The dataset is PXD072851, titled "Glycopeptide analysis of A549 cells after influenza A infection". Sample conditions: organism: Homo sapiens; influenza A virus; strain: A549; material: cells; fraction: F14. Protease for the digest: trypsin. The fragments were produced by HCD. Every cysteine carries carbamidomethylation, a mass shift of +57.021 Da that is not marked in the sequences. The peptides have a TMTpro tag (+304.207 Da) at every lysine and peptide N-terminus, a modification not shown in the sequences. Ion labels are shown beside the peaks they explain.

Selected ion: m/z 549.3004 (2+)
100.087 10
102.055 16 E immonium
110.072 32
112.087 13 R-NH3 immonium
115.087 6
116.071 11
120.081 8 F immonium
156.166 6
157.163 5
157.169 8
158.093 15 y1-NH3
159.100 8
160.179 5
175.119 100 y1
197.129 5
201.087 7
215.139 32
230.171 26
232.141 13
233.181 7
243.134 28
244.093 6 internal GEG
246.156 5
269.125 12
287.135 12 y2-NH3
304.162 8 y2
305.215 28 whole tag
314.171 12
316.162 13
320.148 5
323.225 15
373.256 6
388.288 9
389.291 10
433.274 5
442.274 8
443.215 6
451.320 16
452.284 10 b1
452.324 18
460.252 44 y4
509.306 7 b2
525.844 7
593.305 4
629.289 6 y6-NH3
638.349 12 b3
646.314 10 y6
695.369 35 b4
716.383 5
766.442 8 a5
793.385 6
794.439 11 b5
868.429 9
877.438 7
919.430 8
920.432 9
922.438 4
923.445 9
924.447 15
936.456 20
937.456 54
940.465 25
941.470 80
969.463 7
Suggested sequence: FGEGVER
Conf.: near certain
Mods: only the fixed ones
Mass error: +2.3 ppm
Share of listed intensity explained: 36%
Bond coverage: 6 of 6
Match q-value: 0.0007
Organism: Homo sapiens